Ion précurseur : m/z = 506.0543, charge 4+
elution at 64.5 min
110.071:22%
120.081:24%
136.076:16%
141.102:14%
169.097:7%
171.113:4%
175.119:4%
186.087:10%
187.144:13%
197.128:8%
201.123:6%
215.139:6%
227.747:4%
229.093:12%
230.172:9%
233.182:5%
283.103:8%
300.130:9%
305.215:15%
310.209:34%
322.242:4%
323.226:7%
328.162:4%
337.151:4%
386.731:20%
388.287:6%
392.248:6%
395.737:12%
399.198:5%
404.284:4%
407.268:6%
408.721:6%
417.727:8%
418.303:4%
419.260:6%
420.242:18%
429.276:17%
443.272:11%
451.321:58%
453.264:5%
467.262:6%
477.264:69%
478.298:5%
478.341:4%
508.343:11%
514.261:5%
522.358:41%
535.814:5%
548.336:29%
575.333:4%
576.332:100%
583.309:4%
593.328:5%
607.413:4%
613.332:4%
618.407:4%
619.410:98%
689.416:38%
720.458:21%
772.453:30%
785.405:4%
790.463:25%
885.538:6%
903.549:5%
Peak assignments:
451.321: y_1 +K[TMTpro]
522.358: y_2 +A
619.410: y_3 +P
310.209: y_3^2
720.458: y_4 +T
420.242: b_1 +[TMTpro]-D
477.264: b_2 +G
576.332: b_3 +V
689.416: b_4 +L
790.463: b_5 +T
903.549: b_6 +L
772.453: b_5-H2O
885.538: b_6-H2O
392.248: a_1
548.336: a_3
141.102: PA-CO internal
169.097: PA internal
186.087: AN internal
187.144: LT-CO internal
197.128: LT-H2O internal
201.123: VT internal
215.139: LT internal
229.093: NN internal
300.130: ANN internal
328.162: NNV internal
399.198: ANNV internal
305.215: cleaved tag
Putative IDs:
1. [TMTpro]-DGVLTLANNVTPAK[TMTpro], 0.99
Mods: a TMTpro tag on the N-terminus and a TMTpro tag on K14
Formula: C77[13C]14H155N19[15N]4O27
Precursor error: +3.3 ppm
Cleavages seen: 10 of 13
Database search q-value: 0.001
Organism: Homo sapiens
Observed mass: 2020.188 Da
Order not shown by the fragments: A7-V10

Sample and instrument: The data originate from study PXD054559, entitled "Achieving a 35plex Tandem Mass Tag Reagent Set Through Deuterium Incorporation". Origin (species): Homo sapiens. Recorded for this sample: material: cells. Peptides were produced with trypsin as the protease. The peptide ions were fragmented by HCD.